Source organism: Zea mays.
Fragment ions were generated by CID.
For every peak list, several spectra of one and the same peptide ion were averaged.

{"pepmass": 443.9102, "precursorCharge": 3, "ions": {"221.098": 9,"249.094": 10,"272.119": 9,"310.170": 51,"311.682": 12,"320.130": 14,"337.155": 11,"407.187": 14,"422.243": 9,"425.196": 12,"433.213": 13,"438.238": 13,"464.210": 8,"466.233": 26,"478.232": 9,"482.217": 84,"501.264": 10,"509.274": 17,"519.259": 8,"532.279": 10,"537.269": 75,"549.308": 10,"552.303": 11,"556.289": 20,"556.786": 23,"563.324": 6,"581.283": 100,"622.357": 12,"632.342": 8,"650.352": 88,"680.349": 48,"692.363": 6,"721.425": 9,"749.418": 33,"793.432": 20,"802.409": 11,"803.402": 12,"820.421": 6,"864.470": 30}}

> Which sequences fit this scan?
SIQHALVVGDYK (prob. 0.99)

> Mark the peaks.
581.283 is y5; 650.352 is b6; 482.217 is y4; 537.269 is b5; 310.170 is y2; 680.349 is y6; 749.418 is b7; 864.470 is y8; 466.233 is b4; 556.786 is y10-17^2; 556.289 is y10-18^2; 793.432 is y7; 509.274 is a5; 407.187 is y3-18; 438.238 is a4; 622.357 is a6; 425.196 is y3; 337.155 is int QHA; 501.264 is y9^2; 721.425 is a7; 272.119 is int VGD; 519.259 is b5-18; 632.342 is b6-18; 464.210 is y4-18

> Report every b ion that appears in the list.
b4, b5, b6 and b7.